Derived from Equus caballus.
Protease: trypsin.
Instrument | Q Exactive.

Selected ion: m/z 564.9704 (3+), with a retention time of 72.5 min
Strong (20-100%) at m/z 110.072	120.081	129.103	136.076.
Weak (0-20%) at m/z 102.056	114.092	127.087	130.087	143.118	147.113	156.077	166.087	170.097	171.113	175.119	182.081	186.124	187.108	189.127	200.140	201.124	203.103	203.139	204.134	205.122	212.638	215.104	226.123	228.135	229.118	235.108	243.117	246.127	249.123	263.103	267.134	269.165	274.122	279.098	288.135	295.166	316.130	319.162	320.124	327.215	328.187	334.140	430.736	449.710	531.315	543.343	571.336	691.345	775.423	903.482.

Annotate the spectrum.
120.081 is Imm-F; 129.103 is y1-H2O+; 130.087 is y1-NH3+; 147.113 is y1+; 186.124 is y2-H2O+; 187.108 is y2-NH3+; 204.134 is y2+; 212.638 is b4++; 319.162 is y3+; 327.215 is b3+; 328.187 is int. LVD; 531.315 is y5+; 543.343 is a5+; 571.336 is b5+; 691.345 is y6+; 775.423 is b7+; 903.482 is b8+

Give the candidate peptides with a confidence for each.
* RGIPFFGQVC[Carbamidomethyl]LVDGK (99%)